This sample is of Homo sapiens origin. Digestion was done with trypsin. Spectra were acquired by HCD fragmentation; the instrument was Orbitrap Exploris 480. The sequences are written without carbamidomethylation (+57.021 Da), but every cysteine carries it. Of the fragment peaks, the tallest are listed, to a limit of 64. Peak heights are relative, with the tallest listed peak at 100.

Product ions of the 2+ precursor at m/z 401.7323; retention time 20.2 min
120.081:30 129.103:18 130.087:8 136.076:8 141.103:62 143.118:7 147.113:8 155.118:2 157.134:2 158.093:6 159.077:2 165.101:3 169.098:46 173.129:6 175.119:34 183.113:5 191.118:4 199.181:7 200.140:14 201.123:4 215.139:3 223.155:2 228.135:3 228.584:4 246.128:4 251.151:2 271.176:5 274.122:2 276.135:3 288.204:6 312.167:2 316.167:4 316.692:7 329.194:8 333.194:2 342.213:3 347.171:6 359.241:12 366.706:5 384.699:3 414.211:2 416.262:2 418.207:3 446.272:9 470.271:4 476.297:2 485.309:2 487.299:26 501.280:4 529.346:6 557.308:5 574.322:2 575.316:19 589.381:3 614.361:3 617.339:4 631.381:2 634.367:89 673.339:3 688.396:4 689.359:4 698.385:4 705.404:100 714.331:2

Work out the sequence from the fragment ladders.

Precursor m/z = 401.7323, charge = 2+, neutral mass = 801.450 Da.

The y ladder begins at 19.018 (water plus a proton) and is read from the C-terminus:
y1 175.119: +156.101 = R
y2 288.204: +113.085 = L/I
y3 359.241: +71.037 = A
y4 487.299: +128.058 = Q
y5 634.367: +147.068 = F
y6 705.404: +71.037 = A
Subtracting the last y ion from MH+: 97.05 = P

Take a proton (1.007) as the start and read the b series from the N-terminus:
b2 169.098: +168.091 = perhaps A + P (order unknown)
b3 316.167: +147.069 = F

The peptide PAFQAIR is the match, with a theoretical mass of 801.450 Da. The masses do not tell L from I, so that choice is not read from the ladders.

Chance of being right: 99%
Identified fragments: y1 +R (175.119), y2 +I (288.204), y3 +A (359.241), y4 +Q (487.299), y5 +F (634.367), y6 +A (705.404), b2 +PA (169.098), b3 +F (316.167), y1-NH3 (158.093), y2-NH3 (271.176), y3-NH3 (342.213), y4-NH3 (470.271), y5-NH3 (617.339), a2 (141.103), int. FQ (276.135), int. AFQ (347.171), int. AFQA (418.207), Imm-F (120.081)